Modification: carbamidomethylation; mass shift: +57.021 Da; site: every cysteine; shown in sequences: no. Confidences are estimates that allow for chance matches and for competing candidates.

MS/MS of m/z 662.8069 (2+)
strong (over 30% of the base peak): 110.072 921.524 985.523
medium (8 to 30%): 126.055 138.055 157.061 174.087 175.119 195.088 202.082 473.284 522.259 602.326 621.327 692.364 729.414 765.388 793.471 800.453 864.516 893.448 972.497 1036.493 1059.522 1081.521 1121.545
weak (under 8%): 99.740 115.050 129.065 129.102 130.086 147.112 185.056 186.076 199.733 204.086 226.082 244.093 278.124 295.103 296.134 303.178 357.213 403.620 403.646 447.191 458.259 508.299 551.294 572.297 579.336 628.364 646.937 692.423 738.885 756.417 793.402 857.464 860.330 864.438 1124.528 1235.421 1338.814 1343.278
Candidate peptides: {"NSSGDATAVM[+15.9949]EVK": 0.99}
PTMs: oxidation on M10
Chemical formula: C52H89N15O23S
Mass error: +1.2 ppm
Explained intensity: 30%
Bond coverage: 8 of 12
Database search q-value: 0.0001
Neutral mass: 1323.599 Da
Peaks accounted for:
| m/z | ion |
|---|---|
| 202.082 | b2+ |
| 1059.522 | y11-CH4SO+ |
| 972.497 | y10-CH4SO+ |
| 692.364 | y6+ |
| 729.414 | y7-CH4SO+ |
| 174.087 | a2+ |
| 1036.493 | y10+ |
| 522.259 | y4+ |
| 800.453 | y8-CH4SO+ |
| 621.327 | y5+ |
| 864.438 | y8+ |
| 793.402 | y7+ |
| 628.364 | y6-CH4SO+ |
| 147.112 | y1+ |
| 357.213 | y3-H2O+ |
| 458.259 | y4-CH4SO+ |
| 130.086 | y1-NH3+ |
| 129.102 | y1-H2O+ |
| 185.056 | b2-NH3+ |
Apparently also in the isolation window: TTHGATLAHM[+15.9949]IR, charge 2, m/z 662.84; its peaks: y1+ 175.119, y4+ 572.297, y6+ 756.417, y7+ 857.464, y9+ 985.523

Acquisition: organism=Schistosoma mansoni. Protease for the digest: trypsin. Mass spectrometer: Q Exactive HF.